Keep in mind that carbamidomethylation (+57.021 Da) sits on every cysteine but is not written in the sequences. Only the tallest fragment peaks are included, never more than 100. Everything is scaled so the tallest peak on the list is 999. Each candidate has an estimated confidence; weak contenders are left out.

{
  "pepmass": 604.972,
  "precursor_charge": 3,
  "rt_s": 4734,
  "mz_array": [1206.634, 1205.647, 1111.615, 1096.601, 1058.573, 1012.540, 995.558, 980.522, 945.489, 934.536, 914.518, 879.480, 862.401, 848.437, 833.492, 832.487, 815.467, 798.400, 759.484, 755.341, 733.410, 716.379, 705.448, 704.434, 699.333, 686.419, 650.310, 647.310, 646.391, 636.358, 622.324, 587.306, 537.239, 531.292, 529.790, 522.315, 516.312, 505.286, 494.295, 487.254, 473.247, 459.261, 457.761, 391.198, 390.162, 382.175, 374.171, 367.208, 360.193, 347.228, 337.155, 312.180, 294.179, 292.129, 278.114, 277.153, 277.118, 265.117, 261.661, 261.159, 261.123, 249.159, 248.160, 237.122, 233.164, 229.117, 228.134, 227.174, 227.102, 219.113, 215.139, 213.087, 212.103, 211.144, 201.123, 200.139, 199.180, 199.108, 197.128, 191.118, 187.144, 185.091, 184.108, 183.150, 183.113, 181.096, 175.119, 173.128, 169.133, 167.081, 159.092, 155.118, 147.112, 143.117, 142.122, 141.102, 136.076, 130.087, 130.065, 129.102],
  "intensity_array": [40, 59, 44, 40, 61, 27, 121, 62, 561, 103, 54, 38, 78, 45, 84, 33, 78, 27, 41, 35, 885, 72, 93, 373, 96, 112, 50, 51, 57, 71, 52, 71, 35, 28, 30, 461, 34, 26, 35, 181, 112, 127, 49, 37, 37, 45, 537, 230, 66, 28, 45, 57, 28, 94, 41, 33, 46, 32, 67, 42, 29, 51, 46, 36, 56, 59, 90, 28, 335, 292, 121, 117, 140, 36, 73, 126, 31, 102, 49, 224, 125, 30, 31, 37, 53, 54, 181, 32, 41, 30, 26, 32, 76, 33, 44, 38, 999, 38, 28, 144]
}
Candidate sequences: {"FAYPEFLPDPNPLHR": "firm"}
PTMs: none; Molecular formula: C87H121N21O22; Explained intensity: 61%; Residues the ladder does not order: F1-A2, P4-E5, P12-L13
Interpreted peaks:
- Y immonium, 136.08
- y1, 175.12
- int. LP-CO, 183.15
- int. PN-CO, 184.11
- int. PD-CO, 185.09
- a2, 191.12
- int. PE-CO, 199.11
- int. LP, 211.14
- int. PN, 212.10
- int. PD, 213.09
- b2, 219.11
- int. PE, 227.10
- int. FL-CO, 233.16
- int. YP, 261.12
- int. FL, 261.16
- y4^2, 261.66
- int. EF, 277.12
- y2, 312.18
- y6^2, 367.21
- int. PEF, 374.17
- b3, 382.18
- y8^2, 473.25
- int. PEFL, 487.25
- y4-NH3, 505.29
- y4, 522.32
- y9^2, 529.79
- y5, 636.36
- int. PEFLPD, 699.33
- y6, 733.41
- b6, 755.34
- y7, 848.44
- y8, 945.49
- y9, 1058.57
- y10, 1205.65
Further peaks fit a co-eluting peptide: LTYQPLSLFK, charge 2, m/z 605.35; its peaks: y1 147.11, b2 215.14, y2 294.18, y4 494.30, y6 704.43, y7 832.49, y8 995.56, y9 1096.60

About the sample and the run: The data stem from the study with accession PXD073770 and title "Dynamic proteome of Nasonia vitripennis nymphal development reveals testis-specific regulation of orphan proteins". Sampled organism(s): Nasonia vitripennis. The protease here was trypsin. Data were collected on Q Exactive HF.